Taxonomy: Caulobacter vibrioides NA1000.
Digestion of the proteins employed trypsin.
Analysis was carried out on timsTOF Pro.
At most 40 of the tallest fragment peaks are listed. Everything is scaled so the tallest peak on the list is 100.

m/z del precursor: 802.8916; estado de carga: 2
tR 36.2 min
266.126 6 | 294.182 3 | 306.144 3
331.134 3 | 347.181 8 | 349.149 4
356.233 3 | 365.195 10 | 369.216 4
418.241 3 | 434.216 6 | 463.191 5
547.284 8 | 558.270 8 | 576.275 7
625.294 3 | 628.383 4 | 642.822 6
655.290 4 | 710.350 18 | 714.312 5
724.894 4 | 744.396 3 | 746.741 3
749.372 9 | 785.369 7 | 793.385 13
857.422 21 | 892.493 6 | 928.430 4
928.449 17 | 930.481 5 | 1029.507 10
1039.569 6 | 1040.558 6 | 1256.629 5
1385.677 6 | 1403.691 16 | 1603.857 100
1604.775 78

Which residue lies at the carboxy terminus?
Arginine, written R.

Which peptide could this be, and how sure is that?
NSFNLTAFYEKDR - 0.99

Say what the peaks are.
331.134 b3-H2O
349.149 b3
418.241 y3
463.191 b4
547.284 y4
558.270 b5-H2O
576.275 b5
710.350 y5
857.422 y6
928.449 y7
1029.507 y8
1256.629 y10
1385.677 y11-H2O
1403.691 y11
1604.775 parent

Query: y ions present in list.
y3, y4, y5, y6, y7, y8, y10 and y11.

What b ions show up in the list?
b3, b4 and b5.

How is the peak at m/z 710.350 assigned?
m/z 710.350 corresponds to y5, i.e. the last 5 residues (YEKDR), charge 1+.

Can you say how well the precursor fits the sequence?
The mass error is +3.5 ppm, as the calculated m/z is 802.8888.